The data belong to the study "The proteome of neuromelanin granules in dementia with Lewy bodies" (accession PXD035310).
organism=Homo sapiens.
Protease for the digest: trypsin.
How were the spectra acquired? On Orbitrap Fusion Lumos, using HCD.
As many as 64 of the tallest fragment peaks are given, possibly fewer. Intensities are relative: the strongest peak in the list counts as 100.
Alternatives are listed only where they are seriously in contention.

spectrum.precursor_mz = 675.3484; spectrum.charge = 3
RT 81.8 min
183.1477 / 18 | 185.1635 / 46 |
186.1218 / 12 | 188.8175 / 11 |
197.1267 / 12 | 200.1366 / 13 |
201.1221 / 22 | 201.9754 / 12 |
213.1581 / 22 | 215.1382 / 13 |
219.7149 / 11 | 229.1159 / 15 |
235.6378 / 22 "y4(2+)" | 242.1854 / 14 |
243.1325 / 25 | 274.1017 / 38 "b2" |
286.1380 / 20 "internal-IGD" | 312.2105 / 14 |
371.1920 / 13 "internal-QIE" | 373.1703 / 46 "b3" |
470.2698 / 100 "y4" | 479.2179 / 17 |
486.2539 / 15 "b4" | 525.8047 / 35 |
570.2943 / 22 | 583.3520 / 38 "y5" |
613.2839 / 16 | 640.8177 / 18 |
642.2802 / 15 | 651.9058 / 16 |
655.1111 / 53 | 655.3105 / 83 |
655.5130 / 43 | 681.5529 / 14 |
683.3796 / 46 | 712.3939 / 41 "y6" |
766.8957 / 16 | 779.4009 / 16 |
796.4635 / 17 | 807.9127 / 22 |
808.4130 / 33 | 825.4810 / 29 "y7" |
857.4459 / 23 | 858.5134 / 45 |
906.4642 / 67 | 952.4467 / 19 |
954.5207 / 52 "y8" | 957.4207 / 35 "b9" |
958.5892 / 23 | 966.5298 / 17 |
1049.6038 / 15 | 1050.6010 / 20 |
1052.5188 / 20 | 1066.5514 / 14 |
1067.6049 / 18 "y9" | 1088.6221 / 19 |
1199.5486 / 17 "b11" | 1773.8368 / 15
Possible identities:
- [Carbamidomethyl]-SEVIGDGNQIEIEIPPTR	55%
- SE[Carbamidomethyl]VIGDGNQIEIEIPPTR	15%
- something else	30%
The fragments leave the site open.
Precursor neutral mass: 2023.023 Da